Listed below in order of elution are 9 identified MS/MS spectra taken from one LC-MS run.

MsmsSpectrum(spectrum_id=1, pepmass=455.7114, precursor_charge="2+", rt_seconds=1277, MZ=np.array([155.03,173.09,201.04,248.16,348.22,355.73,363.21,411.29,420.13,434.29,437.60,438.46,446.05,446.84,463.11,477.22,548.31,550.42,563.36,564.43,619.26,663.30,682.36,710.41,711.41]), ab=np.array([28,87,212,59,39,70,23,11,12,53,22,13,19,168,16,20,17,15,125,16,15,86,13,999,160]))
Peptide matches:
- AEFEADTK (very high)
Modifications: none | Calculated mass: 909.4080 Da | Error: +0.3 ppm | Backbone bonds with an ion: 5 of 7 | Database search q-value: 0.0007
Matched peaks:
* 173.09 = a2+
* 201.04 = b2+
* 248.16 = y2+
* 348.22 = b3+
* 355.73 = y6++
* 363.21 = y3+
* 434.29 = y4+
* 446.84 = prec-H2O++
* 477.22 = b4+
* 548.31 = b5+
* 563.36 = y5+
* 564.43 = y5+ M+1
* 663.30 = b6+
* 710.41 = y6+
* 711.41 = y6+ M+1

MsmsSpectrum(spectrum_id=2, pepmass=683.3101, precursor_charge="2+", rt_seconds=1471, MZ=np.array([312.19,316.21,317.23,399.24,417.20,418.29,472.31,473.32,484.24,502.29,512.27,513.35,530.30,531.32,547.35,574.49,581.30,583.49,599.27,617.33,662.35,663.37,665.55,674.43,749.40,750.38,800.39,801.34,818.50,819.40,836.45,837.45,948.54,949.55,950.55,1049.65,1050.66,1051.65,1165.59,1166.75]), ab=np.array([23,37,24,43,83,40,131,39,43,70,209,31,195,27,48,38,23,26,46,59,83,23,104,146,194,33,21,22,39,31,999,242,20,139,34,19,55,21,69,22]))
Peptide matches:
- AEDTISSDETAAR (very high)
Modifications: none | Calculated mass: 1364.6056 Da | Error: +0.1 ppm | Backbone bonds with an ion: 9 of 12 | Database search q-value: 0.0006
Matched peaks:
* 316.21 = b3+
* 317.23 = y3+
* 399.24 = b4-H2O+
* 417.20 = b4+
* 418.29 = y4+
* 502.29 = a5+
* 512.27 = b5-H2O+
* 513.35 = b5-H2O+ M+1
* 530.30 = b5+
* 531.32 = b5+ M+1
* 547.35 = y5+
* 583.49 = y11++
* 599.27 = b6-H2O+
* 617.33 = b6+
* 662.35 = y6+
* 663.37 = y6+ M+1
* 674.43 = prec-H2O++
* 749.40 = y7+
* 750.38 = y7+ M+1
* 801.34 = b8-H2O+
* 818.50 = y8-H2O+
* 836.45 = y8+
* 837.45 = y8+ M+1
* 948.54 = b9+
* 949.55 = y9+
* 950.55 = y9+ M+1
* 1050.66 = y10+
* 1051.65 = y10+ M+1
* 1165.59 = y11+
* 1166.75 = y11+ M+1

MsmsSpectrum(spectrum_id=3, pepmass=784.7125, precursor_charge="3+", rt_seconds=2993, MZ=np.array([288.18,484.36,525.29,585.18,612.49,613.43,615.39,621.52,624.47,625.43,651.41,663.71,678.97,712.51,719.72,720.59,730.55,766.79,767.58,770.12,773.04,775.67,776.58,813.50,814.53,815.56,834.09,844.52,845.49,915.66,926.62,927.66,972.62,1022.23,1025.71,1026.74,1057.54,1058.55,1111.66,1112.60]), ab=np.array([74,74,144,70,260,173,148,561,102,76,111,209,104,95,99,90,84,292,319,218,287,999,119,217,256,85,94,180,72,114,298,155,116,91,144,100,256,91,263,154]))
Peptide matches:
- LVHTAEPFTDPGDGTGAYNVYK (high)
Modifications: none | Calculated mass: 2351.1070 Da | Error: +3.7 ppm | Backbone bonds with an ion: 8 of 21 | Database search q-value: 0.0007
Matched peaks:
* 612.49 = y12-H2O++
* 621.52 = y12++
* 624.47 = b12-H2O++
* 651.41 = b6+
* 678.97 = y13++
* 719.72 = b14++
* 730.55 = b7-H2O+
* 770.12 = b15++
* 814.53 = y7+
* 815.56 = y7+ M+1
* 834.09 = b17++
* 915.66 = b18++ or y8+
* 972.62 = y9+
* 1022.23 = b20++
* 1111.66 = b10+
* 1112.60 = b10+ M+1

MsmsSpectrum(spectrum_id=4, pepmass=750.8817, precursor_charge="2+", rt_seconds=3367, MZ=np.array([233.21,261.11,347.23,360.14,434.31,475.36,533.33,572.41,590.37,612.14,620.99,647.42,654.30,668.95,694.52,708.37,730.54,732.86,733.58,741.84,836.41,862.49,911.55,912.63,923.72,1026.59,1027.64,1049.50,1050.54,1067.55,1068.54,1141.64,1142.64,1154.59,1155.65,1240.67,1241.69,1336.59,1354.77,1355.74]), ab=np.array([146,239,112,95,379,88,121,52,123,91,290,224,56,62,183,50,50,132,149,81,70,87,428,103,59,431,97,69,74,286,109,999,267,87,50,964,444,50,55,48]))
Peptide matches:
- LFVDDYTNVSTVK (very high)
Modifications: none | Calculated mass: 1499.7508 Da | Error: -1.3 ppm | Backbone bonds with an ion: 10 of 12 | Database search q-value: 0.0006
Matched peaks:
* 233.21 = a2+
* 261.11 = b2+
* 347.23 = y3+
* 360.14 = b3+
* 434.31 = y4+
* 475.36 = b4+
* 533.33 = y5+
* 572.41 = b5-H2O+
* 590.37 = b5+
* 620.99 = y11++
* 647.42 = y6+
* 694.52 = y12++
* 730.54 = y7-H2O+
* 741.84 = prec-H2O++
* 836.41 = b7-H2O+
* 911.55 = y8+
* 912.63 = y8+ M+1
* 1026.59 = y9+
* 1027.64 = y9+ M+1
* 1049.50 = b9-H2O+
* 1050.54 = b9-NH3+
* 1067.55 = b9+
* 1068.54 = b9+ M+1
* 1141.64 = y10+
* 1142.64 = y10+ M+1
* 1154.59 = b10+
* 1155.65 = b10+ M+1
* 1240.67 = y11+
* 1241.69 = y11+ M+1
* 1336.59 = b12-H2O+
* 1354.77 = b12+
* 1355.74 = b12+ M+1

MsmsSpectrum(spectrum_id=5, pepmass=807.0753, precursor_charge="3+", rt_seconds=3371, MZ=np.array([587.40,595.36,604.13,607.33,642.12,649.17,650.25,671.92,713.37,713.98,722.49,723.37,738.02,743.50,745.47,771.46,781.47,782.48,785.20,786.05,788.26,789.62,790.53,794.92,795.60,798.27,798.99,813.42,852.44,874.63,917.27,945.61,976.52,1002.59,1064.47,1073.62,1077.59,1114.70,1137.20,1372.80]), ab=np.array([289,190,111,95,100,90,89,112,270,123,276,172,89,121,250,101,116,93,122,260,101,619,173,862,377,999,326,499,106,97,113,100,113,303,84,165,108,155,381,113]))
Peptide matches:
- IIDETKAETLVETYPEPEDVK (high)
Modifications: none | Calculated mass: 2418.2054 Da | Error: -0.5 ppm | Backbone bonds with an ion: 9 of 20 | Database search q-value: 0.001
Matched peaks:
* 587.40 = y5+
* 604.13 = y10++
* 607.33 = b11++
* 671.92 = b12++
* 722.49 = b13++
* 743.50 = a7+
* 771.46 = b7+
* 794.92 = b14-H2O++
* 813.42 = y7+
* 852.44 = b15++
* 917.27 = b16++
* 976.52 = y8+
* 1077.59 = y9+
* 1114.70 = b10+
* 1137.20 = b20++

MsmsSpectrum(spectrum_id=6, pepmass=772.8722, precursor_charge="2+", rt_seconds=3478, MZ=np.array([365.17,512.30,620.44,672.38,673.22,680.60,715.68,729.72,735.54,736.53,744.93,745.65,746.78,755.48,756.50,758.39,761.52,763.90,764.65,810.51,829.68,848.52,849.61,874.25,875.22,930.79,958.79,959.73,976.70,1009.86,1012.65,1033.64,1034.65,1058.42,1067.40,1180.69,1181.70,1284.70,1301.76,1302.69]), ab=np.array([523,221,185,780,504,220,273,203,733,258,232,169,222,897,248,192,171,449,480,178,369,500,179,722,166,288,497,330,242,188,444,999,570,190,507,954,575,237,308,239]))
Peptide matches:
- NSYFGQIDTAGFPK (very high)
Modifications: none | Calculated mass: 1543.7307 Da | Error: -0.6 ppm | Backbone bonds with an ion: 8 of 13 | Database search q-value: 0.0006
Matched peaks:
* 365.17 = b3+
* 512.30 = b4+
* 620.44 = y6+
* 672.38 = y12++
* 735.54 = y7+
* 736.53 = y7+ M+1
* 763.90 = prec-H2O++
* 810.51 = b7+
* 848.52 = y8+
* 849.61 = y8+ M+1
* 976.70 = y9+
* 1033.64 = y10+
* 1034.65 = y10+ M+1
* 1180.69 = y11+
* 1181.70 = y11+ M+1
* 1284.70 = b12-NH3+
* 1301.76 = b12+
* 1302.69 = b12+ M+1

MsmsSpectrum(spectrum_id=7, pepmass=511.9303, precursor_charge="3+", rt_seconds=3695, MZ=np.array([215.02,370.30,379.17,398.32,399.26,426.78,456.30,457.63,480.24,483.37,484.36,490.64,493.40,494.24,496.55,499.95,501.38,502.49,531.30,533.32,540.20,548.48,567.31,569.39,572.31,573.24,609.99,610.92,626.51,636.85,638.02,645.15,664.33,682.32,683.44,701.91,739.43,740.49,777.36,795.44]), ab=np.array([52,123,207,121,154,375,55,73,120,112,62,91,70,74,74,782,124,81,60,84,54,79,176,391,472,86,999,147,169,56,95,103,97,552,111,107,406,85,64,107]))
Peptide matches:
- MGAPVIGLIDSTGM(ox)R (very high)
Modifications: oxidation on M14 | Calculated mass: 1532.7691 Da | Error: -0.0 ppm | Backbone bonds with an ion: 10 of 14 | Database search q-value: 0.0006
Matched peaks:
* 370.30 = b8++
* 379.17 = y3+
* 398.32 = y7++
* 426.78 = b9++
* 456.30 = b5+
* 480.24 = y4+
* 483.37 = y9++
* 567.31 = y5+
* 569.39 = b6+
* 626.51 = b7+
* 638.02 = y12++
* 664.33 = y6-H2O+
* 682.32 = y6+
* 683.44 = y6+ M+1
* 701.91 = y14++
* 739.43 = b8+
* 740.49 = b8+ M+1
* 777.36 = y7-H2O+
* 795.44 = y7+

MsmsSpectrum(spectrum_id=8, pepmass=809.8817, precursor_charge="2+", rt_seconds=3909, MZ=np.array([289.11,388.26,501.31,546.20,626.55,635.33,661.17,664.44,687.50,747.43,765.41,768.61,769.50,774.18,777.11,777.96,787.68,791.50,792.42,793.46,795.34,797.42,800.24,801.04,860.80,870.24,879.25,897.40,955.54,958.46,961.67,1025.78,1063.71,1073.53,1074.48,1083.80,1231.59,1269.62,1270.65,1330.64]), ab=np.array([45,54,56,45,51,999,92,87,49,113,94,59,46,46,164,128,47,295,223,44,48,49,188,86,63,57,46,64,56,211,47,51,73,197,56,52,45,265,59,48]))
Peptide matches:
- YGEPVDFM(ox)YLVNR (very high)
Modifications: oxidation on M8 | Calculated mass: 1617.7497 Da | Error: -0.5 ppm | Backbone bonds with an ion: 7 of 12 | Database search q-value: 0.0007
Matched peaks:
* 289.11 = y2+
* 388.26 = y3+
* 501.31 = y4+
* 546.20 = b5+
* 635.33 = y10++
* 661.17 = b6+
* 664.44 = y5+
* 955.54 = b8+
* 958.46 = y7+
* 1073.53 = y8+
* 1074.48 = y8+ M+1
* 1231.59 = b10+
* 1269.62 = y10+
* 1270.65 = y10+ M+1
* 1330.64 = b11+

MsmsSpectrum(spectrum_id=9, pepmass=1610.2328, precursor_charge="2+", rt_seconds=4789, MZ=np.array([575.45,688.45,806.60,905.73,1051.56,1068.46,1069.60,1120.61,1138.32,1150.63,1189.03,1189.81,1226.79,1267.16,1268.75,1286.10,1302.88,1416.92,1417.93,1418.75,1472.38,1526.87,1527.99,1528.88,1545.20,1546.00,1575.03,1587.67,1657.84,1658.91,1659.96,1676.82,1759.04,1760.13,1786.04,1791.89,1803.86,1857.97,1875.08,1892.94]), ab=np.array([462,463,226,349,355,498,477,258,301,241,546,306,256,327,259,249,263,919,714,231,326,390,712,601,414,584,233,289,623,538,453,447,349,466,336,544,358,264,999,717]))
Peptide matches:
- DYDYSFNYDYDTLQDLDNGDVITITIK (high)
Modifications: none | Calculated mass: 3218.4456 Da | Error: +1.7 ppm | Backbone bonds with an ion: 8 of 26 | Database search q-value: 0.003
Matched peaks:
* 575.45 = y5+
* 688.45 = y6+
* 1051.56 = b8-NH3+
* 1068.46 = b8+
* 1189.03 = y11+
* 1416.92 = y13+
* 1417.93 = y13+ M+1
* 1545.20 = y14+
* 1657.84 = y15+
* 1658.91 = y15+ M+1
* 1759.04 = y16+
* 1760.13 = y16+ M+1
* 1803.86 = b14+

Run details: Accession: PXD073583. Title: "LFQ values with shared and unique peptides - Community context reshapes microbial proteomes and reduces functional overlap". Experimental condition: medium: YCFA medium. Protease for the digest: trypsin. Fragmentation type: CID. Fragment tolerance: 0.5 m/z.